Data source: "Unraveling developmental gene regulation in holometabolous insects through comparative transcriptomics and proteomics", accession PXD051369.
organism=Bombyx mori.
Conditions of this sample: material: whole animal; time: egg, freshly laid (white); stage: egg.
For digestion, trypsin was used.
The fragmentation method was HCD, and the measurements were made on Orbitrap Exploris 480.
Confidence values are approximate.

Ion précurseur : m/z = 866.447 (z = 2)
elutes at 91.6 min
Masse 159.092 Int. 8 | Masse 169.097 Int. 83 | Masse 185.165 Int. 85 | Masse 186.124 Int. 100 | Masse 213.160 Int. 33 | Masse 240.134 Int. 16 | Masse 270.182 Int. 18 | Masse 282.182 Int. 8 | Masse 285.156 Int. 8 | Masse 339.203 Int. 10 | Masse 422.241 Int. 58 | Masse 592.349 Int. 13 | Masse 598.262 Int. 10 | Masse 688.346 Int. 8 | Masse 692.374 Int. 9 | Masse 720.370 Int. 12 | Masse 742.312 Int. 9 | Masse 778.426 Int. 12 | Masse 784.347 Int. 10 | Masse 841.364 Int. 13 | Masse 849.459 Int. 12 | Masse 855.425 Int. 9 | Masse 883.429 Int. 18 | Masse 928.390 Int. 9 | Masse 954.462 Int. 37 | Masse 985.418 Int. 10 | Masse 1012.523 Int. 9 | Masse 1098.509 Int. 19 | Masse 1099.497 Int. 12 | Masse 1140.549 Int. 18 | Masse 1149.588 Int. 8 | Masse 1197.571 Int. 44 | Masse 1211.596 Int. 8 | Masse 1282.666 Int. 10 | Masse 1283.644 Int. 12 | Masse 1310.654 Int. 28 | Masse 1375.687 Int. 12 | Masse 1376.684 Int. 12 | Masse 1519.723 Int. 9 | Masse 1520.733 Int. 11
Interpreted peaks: 422.241 y3 | 592.349 y5 | 778.426 y6 | 849.459 y7 | 1012.523 y8 | 1149.588 y9 | 1375.687 y11 | 688.346 y11^2+ | 1519.723 y13 | 213.160 b2 | 270.182 b3 | 720.370 b7 | 883.429 b8 | 954.462 b9 | 1140.549 b10 | 1197.571 b11 | 1310.654 b12 | 339.203 b4-18 | 185.165 a2 | 692.374 a7 | 1282.666 a12 | 598.262 internal-PEHYA | 784.347 internal-PEHYAW | 159.092 imm. W | 1376.684 y11 13C | 1520.733 y13 13C
Sequences that fit:
1. VIGSPEHYAWGIK[Carbamidomethyl]AF (70%)
2. another sequence or form (30%)
Measured neutral mass: 1730.879 Da